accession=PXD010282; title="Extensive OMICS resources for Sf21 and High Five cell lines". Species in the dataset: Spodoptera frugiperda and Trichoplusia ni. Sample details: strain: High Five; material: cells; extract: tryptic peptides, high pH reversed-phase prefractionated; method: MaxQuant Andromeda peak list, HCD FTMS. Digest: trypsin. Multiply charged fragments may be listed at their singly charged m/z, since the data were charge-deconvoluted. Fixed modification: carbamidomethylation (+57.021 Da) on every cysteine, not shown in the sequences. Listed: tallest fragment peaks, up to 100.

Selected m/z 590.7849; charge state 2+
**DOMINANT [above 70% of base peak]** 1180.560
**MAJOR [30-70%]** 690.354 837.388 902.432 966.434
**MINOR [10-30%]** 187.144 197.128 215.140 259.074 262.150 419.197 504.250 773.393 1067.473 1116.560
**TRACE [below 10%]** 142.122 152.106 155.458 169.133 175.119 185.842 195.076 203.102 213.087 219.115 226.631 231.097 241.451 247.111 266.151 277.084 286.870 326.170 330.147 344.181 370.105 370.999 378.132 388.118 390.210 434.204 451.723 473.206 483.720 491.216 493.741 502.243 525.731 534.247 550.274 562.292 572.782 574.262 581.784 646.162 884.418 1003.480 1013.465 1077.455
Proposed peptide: LTEM(+15.99)VSNQSR
Reliability: confident
Mods: oxidation on M4
Calculated mass: 1179.5554 Da
Mass error: -0.1 ppm
Intensity explained: 88%
Bonds covered: 8 of 9
Source protein: Enhancer of mRNA-decapping protein 4 isoform X1 (LOC113501101, A0A7E5WB31)
Residues: 938-947
Precursor neutral mass: 1179.555 Da
Ions assigned:
- y1, 175.119
- a2, 187.144
- b2-H2O, 197.128
- int TE-CO, 203.102
- int TE-H2O, 213.087
- b2, 215.140
- int M(+15.99)V-CO, 219.115
- int TE, 231.097
- int M(+15.99)V, 247.111
- int EM(+15.99)-H2O, 259.074
- y2, 262.150
- int EM(+15.99), 277.084
- b3-H2O, 326.170
- b3, 344.181
- int TEM(+15.99), 378.132
- y3, 390.210
- y7^2, 419.197
- y8-CH4SO^2, 451.723
- b4-H2O, 473.206
- y8^2, 483.720
- b4, 491.216
- y9-CH4SO^2, 502.243
- y4, 504.250
- y9-NH3^2, 525.731
- y9^2, 534.247
- y5-NH3, 574.262
- parent-H2O^2, 581.784
- y6, 690.354
- y7-CH4SO, 773.393
- y7, 837.388
- y8-CH4SO, 902.432
- y8, 966.434
- y9-CH4SO, 1003.480
- y9, 1067.473
- parent, 1180.560